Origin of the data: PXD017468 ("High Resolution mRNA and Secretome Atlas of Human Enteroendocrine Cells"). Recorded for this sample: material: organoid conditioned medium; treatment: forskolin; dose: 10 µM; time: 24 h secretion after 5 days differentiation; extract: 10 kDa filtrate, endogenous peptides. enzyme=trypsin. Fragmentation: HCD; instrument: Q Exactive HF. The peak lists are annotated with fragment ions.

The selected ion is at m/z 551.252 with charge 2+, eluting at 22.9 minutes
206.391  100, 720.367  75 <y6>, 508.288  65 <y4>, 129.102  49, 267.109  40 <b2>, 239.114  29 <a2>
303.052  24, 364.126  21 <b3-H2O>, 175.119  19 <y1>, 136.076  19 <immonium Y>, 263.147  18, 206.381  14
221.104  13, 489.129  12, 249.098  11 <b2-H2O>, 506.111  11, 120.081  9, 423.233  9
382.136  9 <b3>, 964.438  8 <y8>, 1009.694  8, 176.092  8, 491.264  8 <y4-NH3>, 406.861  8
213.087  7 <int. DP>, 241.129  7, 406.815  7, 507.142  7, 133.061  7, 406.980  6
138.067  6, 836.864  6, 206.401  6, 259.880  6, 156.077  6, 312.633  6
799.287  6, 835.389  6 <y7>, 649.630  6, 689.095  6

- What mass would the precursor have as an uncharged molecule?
  Mass (neutral) 1100.489 Da, computed as (m/z − 1.00728) × 2.

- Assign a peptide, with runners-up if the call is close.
  HEDPDYGLR
Estimated confidence: 0.99

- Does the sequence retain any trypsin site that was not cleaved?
  Zero.

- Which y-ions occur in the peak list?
  y1, y4, y6, y7 and y8.

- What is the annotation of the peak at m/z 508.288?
  For m/z 508.288, the assignment is y4: the last 4 residues (YGLR), charge 1+.